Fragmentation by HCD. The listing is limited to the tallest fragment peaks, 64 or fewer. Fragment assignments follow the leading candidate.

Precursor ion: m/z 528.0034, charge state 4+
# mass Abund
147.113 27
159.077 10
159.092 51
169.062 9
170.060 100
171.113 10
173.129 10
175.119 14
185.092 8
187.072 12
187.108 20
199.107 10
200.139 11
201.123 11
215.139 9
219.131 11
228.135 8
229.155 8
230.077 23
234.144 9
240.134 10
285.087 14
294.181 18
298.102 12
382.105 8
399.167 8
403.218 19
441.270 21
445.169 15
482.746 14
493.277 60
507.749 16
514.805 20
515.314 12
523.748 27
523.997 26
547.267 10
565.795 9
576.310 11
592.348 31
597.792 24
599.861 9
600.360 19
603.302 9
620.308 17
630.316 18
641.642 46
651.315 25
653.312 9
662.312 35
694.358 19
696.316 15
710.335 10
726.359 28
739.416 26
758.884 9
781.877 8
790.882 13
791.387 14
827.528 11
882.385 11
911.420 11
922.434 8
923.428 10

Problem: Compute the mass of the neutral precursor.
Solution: Multiplying (m/z − 1.00728) by 4 gives a neutral mass of 2107.984 Da.

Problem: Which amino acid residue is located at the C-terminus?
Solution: Lysine, i.e. K.

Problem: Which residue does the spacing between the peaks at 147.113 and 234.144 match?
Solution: The interval measures 87.031 and matches serine (S), residue mass 87.032.

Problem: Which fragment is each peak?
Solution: 147.113 y1, 159.092 W immonium, 234.144 y2, 482.746 y8++, 523.748 precursor-NH3++++, 523.997 precursor-NH3++++ M+1, 547.267 y9++, 565.795 y10-CH4SO++, 597.792 y10++, 603.302 y15+++, 630.316 y11-CH4SO++, 641.642 y16+++, 653.312 y11-H2O++, 662.312 y11++, 694.358 y12-CH4SO++, 726.359 y12++, 758.884 y13-CH4SO++, 781.877 y13-H2O++, 790.882 y13++, 791.387 b13-H2O++

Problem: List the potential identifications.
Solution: WDNLEKETEGLRQEM[Oxidation]SK (almost certain, 99%)

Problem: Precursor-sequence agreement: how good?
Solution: We calculate m/z 528.0034, so the error is 0.0 ppm.